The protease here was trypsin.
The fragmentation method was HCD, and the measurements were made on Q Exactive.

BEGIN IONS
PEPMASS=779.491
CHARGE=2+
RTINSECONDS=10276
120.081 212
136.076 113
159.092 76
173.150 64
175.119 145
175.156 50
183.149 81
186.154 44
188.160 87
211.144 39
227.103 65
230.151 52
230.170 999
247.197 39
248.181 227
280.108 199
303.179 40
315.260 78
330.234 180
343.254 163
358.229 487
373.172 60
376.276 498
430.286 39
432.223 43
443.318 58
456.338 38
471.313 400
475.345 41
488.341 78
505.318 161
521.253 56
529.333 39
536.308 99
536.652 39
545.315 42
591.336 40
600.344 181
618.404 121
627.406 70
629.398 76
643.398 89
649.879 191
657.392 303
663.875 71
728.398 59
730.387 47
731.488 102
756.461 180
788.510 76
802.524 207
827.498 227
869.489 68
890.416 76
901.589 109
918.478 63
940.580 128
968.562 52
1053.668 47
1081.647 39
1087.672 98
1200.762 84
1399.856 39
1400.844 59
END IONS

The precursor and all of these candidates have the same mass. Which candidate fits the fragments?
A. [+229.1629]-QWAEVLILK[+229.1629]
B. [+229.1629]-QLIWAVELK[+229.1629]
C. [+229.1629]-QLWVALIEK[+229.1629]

C, [+229.1629]-QLWVALIEK[+229.1629].

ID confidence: 99%
Matched peaks: whole tag 230.17, y_1 376.28, b_1 358.23, b_2 471.31, b_3 657.39, b_5 827.50, y_5 802.52, a_1 330.23, b_4 756.46, y_2 505.32, b_6 940.58, y_3 618.40, y_6 901.59, y_4 731.49, y_7 1087.67, y_8 1200.76, imm W 159.09, a_3 629.40, a_2 443.32, b_7 1053.67